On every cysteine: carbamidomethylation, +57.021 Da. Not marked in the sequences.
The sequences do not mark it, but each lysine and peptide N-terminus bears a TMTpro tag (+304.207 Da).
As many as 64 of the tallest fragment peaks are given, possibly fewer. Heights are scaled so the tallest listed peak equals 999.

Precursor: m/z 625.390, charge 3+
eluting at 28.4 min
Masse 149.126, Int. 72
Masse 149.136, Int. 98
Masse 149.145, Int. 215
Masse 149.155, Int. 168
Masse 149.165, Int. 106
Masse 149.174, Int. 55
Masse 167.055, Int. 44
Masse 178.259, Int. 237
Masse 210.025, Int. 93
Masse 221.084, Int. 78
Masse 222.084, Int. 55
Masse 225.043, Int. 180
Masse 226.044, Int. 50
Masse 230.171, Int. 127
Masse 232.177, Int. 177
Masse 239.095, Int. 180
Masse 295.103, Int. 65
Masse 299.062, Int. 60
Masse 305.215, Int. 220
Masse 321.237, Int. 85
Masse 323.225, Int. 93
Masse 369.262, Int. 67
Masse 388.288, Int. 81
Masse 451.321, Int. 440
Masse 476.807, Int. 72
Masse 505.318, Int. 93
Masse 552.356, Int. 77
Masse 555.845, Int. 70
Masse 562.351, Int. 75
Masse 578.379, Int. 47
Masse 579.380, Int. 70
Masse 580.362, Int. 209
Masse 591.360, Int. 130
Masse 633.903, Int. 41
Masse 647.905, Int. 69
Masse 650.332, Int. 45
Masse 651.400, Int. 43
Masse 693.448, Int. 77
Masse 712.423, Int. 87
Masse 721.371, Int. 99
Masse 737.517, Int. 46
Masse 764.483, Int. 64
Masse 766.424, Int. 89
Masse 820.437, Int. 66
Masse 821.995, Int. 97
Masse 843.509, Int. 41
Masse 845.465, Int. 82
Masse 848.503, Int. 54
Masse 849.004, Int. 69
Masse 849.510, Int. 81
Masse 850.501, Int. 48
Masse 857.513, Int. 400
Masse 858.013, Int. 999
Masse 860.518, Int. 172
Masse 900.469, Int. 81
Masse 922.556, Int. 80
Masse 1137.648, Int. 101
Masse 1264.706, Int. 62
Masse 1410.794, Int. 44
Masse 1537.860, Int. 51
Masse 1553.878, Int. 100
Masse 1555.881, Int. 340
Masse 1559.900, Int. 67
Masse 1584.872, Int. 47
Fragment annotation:
451.321	y1 +K
580.362	y2 +E
693.448	y3 +L
764.483	y4 +A
922.556	y6 +GT
1137.648	y8 +SQ
737.517	b1 +K
369.262	b1^2
476.807	b3^2 +SQ
505.318	b4^2 +G
555.845	b5^2 +T
591.360	b6^2 +A
647.905	b7^2 +L
712.423	b8^2 +E
562.351	y2-18
848.503	y5-17
305.215	tag ion
Likeliest peptide: KSQGTALEK
Match confidence: confident, 99%
Not ruled out: none found
Modifications: only the fixed ones | Explained intensity: 26% | Protein: Malate dehydrogenase, cytoplasmic (Mdh1, P14152) | Species: Mus musculus | Residues whose order the peaks leave open: S2-Q3

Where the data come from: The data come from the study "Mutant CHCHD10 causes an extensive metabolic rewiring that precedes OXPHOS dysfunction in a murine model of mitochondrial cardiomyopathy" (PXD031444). Sample from Mus musculus. Conditions of this sample: material: heart. Digestion: trypsin. Fragmentation: HCD; instrument: Orbitrap Fusion Lumos.